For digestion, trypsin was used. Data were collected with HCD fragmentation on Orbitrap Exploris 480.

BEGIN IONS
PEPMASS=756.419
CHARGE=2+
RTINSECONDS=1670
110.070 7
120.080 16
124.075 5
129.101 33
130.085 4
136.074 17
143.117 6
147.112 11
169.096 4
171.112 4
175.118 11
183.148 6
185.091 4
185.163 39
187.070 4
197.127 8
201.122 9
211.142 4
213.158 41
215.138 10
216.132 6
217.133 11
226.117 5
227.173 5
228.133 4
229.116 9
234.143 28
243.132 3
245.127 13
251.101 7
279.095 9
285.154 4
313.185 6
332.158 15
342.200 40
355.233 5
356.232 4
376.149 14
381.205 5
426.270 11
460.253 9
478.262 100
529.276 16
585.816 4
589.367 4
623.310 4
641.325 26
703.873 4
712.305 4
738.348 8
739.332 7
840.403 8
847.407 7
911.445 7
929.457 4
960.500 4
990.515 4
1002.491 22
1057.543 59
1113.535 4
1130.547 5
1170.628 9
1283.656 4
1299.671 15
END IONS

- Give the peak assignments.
  m/z 129.101: y1-H2O
m/z 130.085: y1-NH3
m/z 147.112: y1
m/z 185.163: a2
m/z 201.122: y2-NH3
m/z 213.158: b2
m/z 342.200: b3
m/z 529.276: y9^2+
m/z 585.816: y10^2+
m/z 712.305: internal PLNEEE
m/z 847.407: y7
m/z 960.500: y8
m/z 1057.543: y9
m/z 1170.628: y10
m/z 1299.671: y11

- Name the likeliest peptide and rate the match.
  IVELPLNEEEKAK - near certain

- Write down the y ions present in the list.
  y1, y7, y8, y9, y10 and y11.

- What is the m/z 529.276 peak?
  Ion y9^2+ is the peak at m/z 529.276: the last 9 residues (PLNEEEKAK), charge 2+.

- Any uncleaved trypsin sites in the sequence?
  1; cleavage was missed after K11.

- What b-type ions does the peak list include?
  b2 and b3.